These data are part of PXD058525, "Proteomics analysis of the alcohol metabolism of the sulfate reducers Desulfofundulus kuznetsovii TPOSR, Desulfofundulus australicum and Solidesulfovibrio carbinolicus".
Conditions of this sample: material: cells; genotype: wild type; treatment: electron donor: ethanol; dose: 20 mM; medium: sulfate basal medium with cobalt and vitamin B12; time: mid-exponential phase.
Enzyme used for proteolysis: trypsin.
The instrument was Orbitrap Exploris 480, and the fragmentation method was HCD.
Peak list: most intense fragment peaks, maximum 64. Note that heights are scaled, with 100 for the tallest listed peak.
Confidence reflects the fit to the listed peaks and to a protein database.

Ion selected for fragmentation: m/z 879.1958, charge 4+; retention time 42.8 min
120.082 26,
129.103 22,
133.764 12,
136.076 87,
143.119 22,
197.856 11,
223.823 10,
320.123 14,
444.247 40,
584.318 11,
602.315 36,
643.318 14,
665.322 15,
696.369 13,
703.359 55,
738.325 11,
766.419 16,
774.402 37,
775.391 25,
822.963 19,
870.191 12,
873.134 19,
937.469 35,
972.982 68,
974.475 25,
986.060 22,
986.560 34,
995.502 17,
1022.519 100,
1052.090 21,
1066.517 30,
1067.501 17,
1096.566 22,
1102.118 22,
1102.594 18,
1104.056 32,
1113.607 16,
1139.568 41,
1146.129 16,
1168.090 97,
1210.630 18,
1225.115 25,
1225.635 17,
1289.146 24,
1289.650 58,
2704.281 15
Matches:
  RPDLVDMIIFRENTEDVYAGIEYATGTPEAK (confidence 90%)
Formula: C155H241N39O52S | Calculated mass: 3512.7134 Da | Mass error: +11.6 ppm | Bonds covered: 12 of 30 | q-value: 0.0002 | Protein match: isocitrate dehydrogenase (NADP(+)) (C3Y92_12950, A0A4P6HM41) | Neutral mass: 3512.754 Da | Order not shown by the fragments: R1-D6, M7-D16, G26-T27, P28-K31
Ion assignments: 120.082: imm(F) | 129.103: y1-H2O | 136.076: imm(Y) | 444.247: y4 | 602.315: y6 | 696.369: b6 | 703.359: y7 | 774.402: y8 | 937.469: y9 | 972.982: b16(2+) | 1022.519: b17(2+) | 1066.517: y10 | 1104.056: b18(2+) | 1139.568: b19(2+) | 1168.090: b20(2+) | 1289.146: b22(2+) | 1289.650: y13-H2O